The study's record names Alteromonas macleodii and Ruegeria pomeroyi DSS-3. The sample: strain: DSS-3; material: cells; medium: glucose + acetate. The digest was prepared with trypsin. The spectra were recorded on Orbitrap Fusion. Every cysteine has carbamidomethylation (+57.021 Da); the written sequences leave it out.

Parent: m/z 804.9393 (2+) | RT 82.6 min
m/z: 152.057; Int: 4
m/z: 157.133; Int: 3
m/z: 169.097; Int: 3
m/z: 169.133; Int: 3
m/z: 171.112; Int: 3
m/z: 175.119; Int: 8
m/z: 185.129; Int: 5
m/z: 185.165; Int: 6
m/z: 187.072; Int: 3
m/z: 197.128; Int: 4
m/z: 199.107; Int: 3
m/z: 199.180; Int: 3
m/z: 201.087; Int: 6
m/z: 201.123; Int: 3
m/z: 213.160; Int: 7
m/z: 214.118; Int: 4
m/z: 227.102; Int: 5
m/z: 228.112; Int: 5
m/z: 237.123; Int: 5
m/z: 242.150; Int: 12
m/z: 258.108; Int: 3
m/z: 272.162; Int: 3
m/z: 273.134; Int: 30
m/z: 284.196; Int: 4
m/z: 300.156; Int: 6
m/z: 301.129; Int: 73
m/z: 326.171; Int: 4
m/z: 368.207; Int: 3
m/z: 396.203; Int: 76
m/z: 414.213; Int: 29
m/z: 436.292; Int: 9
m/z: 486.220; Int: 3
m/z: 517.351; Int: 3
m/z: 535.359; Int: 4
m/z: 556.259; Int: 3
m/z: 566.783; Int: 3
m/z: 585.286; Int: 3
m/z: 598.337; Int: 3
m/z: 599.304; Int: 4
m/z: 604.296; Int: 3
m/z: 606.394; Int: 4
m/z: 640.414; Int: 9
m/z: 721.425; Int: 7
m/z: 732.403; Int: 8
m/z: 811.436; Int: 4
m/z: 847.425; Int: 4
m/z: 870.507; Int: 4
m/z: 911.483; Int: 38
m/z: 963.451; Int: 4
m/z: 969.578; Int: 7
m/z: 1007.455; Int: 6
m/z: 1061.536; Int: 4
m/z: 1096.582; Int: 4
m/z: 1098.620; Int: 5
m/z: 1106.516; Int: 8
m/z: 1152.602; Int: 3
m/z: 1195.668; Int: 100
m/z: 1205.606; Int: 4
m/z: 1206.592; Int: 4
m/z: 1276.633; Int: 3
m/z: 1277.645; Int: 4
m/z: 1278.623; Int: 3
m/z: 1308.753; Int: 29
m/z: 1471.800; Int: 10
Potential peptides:
  HYIPEVTEVRPVAV, 0.99
Modified residues: none
Calculated monoisotopic mass: 1607.8671 Da
Share of listed intensity explained: 62%
Bond coverage: 6 of 13
Source protein: NifU domain protein (SPO0382, Q5LXH0)
Position in protein: 174-187
Organism: Ruegeria pomeroyi
Measured neutral mass: 1607.864 Da
Order taken from the database: H1-Y2, T7-E8, V9-V14
Labelled peaks:
- 1195.668: y11
- 396.203: b3-H2O
- 301.129: b2
- 273.134: a2
- 1308.753: y12
- 414.213: b3
- 640.414: y6
- 969.578: y9
- 227.102: int. PE
- 1098.620: y10
- 197.128: int. PV
- 870.507: y8
- 326.171: int. PEV
- 169.133: int. PV-CO
- 201.123: int. VT
- 199.107: int. PE-CO
- 598.337: y11^2
- 171.112: y2-H2O
- 556.259: int. PEVTE
Likely co-fragmented peptide: GALLESVHMGHAVVCDSSGQVVR (3+, m/z 803.40): y1 175.119, b3 242.150, y7 732.403, y8 847.425, y9 1007.455, y12 1276.633